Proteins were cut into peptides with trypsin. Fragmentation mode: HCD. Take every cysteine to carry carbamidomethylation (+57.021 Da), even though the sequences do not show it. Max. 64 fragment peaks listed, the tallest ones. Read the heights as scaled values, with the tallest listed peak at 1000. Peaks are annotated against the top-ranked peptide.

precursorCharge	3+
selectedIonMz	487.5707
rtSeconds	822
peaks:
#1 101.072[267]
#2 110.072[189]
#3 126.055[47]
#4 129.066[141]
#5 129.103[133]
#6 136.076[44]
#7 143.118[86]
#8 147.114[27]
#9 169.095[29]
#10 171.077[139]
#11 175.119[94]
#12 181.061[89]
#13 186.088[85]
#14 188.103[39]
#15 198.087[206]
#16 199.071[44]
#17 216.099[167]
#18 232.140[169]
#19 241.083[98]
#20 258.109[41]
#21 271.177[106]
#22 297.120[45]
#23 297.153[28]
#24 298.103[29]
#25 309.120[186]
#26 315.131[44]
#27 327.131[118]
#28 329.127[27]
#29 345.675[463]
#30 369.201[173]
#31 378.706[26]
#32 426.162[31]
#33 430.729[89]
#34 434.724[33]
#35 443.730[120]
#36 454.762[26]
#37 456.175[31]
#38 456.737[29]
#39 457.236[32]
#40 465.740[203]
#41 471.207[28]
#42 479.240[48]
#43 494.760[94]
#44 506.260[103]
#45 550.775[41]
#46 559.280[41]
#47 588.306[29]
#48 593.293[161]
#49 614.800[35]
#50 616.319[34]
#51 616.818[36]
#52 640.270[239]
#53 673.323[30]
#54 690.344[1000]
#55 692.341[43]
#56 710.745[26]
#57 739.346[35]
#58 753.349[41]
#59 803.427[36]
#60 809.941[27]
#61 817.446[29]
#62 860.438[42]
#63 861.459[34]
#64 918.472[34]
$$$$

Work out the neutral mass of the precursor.
1459.690 Da [(m/z − 1.00728) × 3].

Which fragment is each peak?
ion	m/z
y1	175.119
y2	232.140
y3	369.201
y4	506.260
y5	593.293
y5++	297.153
y6	690.344
y6++	345.675
y7	803.427
y8	860.438
y8++	430.729
y10++	494.760
y11++	559.280
b2	216.099
y6-NH3	673.323
y9-H2O++	457.236
y11-NH3++	550.775
y12-NH3++	614.800
b2-H2O	198.087
b2-NH3	199.071
b3-NH3	327.131
b4-NH3	456.175
b7-H2O	640.270
b8-H2O	753.349
a1	101.072
a2	188.103
GA internal	129.066
GAG internal	186.088
QE internal	258.109
QEG-H2O internal	297.120
QEG internal	315.131
imm(H)	110.072

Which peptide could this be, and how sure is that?
QSQEGAGLPSHHGR
Estimated confidence: very strong, 99%

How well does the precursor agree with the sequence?
With a calculated m/z of 487.5712, the error comes to -0.9 ppm.

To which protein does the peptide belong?
Transcription factor AP-2 gamma (TFAP2C, Q92754), residues 107 to 120.